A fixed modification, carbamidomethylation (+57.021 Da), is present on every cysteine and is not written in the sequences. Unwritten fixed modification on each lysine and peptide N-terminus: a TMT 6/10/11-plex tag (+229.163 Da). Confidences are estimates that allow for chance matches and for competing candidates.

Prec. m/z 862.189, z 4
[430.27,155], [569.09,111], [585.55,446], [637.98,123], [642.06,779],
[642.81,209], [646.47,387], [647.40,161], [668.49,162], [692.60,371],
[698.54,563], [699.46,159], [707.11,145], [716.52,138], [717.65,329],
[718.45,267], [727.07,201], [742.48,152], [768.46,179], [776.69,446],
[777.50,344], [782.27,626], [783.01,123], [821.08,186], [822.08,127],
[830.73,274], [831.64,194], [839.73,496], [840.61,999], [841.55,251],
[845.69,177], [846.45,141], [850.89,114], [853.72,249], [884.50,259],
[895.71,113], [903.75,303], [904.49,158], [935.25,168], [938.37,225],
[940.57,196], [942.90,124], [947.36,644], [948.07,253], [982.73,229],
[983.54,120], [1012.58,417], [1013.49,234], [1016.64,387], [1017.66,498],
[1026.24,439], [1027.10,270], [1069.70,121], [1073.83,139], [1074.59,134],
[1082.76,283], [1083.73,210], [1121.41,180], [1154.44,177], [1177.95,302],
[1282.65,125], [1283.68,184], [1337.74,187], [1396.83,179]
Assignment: YYGQN(+0.98)GQQILSASQDGTLQSFSTVHEK (confidence 0.65); or YYGQ(+0.98)NGQQILSASQDGTLQSFSTVHEK (confidence 0.15); or YYGQNGQQ(+0.98)ILSASQDGTLQSFSTVHEK (confidence 0.05)
These differ only in where the modification sits.
Ion assignments under the best match:
- a3 or b8(2+), 585.55
- b9(2+) or y3, 642.06
- y9(2+), 646.47
- b13(2+), 821.08
- y13(2+), 839.73
- y14(2+), 903.75
- b15(2+), 942.90
- y15(2+), 947.36
- y16(2+), 982.73
- y17(2+), 1026.24
- y18(2+), 1082.76
- b9, 1282.65

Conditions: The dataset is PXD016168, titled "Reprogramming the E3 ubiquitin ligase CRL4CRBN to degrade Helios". The biological material was derived from Homo sapiens. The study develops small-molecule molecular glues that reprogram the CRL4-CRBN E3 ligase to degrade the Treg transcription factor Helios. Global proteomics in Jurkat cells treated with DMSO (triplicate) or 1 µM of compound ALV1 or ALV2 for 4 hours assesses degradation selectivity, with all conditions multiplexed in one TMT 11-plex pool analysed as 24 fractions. Sample conditions: run type: fraction series; strain: Jurkat; material: cells; health: T-cell acute lymphoblastic leukemia cell line; time: 4 hours; tmt channels: vehicle (DMSO) x3, ALV1 1 µM, ALV2 1 µM; fraction: 16. Protease for the digest: trypsin. The mass spectrometer used was Orbitrap Fusion Lumos, with CID as the fragmentation method. Low-resolution MS/MS; allow 0.5 m/z on fragment masses.